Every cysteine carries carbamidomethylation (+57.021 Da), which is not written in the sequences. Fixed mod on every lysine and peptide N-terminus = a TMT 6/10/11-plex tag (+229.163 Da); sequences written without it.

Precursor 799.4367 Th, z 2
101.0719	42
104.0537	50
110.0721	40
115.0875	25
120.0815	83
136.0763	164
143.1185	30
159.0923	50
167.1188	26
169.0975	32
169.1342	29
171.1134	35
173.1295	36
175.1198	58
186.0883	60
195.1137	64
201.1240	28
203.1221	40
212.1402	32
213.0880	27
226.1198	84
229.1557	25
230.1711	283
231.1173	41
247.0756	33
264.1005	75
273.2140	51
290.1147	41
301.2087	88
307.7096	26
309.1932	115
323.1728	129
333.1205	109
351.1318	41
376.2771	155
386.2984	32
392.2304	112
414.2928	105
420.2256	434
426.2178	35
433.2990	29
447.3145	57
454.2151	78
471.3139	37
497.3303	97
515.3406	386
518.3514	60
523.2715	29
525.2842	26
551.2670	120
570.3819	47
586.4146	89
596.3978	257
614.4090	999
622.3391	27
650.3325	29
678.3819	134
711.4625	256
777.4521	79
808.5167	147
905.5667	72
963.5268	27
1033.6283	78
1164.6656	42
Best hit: AITVPPPQMVANM (0.99)
Modifications: only the fixed ones
Monoisotopic mass: 1596.8571 Da
Share of listed intensity explained: 72%
Bonds covered: 10 of 12
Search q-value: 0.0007
Taxon: Cupriavidus necator
Measured neutral mass: 1596.859 Da
Order not fixed by the main ion series: V10-A11, N12-M13
Assigned peaks: 264.1005 y(2); 301.2087 b(1); 414.2928 b(2); 515.3406 b(3); 614.4090 b(4); 711.4625 b(5); 808.5167 b(6); 905.5667 b(7); 1033.6283 b(8); 1164.6656 b(9); 247.0756 y(2)-NH3; 497.3303 b(3)-H2O; 596.3978 b(4)-H2O; 273.2140 a(1); 386.2984 a(2); 586.4146 a(4); 143.1185 int(VA-CO); 167.1188 int(PP-CO); 171.1134 int(VA); 173.1295 int(TV-CO); 186.0883 int(AN); 195.1137 int(PP); 201.1240 int(TV); 203.1221 int(MV-CO); 226.1198 int(PQ); 231.1173 int(MV); 323.1728 int(PPQ); 420.2256 int(PPPQ); 454.2151 int(PPQM); 551.2670 int(PPPQM); 650.3325 int(PPPQMV); 101.0719 Q immonium; 104.0537 M immonium; 230.1711 whole tag

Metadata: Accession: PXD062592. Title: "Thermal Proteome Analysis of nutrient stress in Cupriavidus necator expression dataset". Sample from Cupriavidus necator H16. Experimental condition: strain: H16; material: cells. Protease: trypsin. The spectra were recorded on Q Exactive. Fragment m/z values are singly charged equivalents where a charge could be assigned, and as recorded otherwise.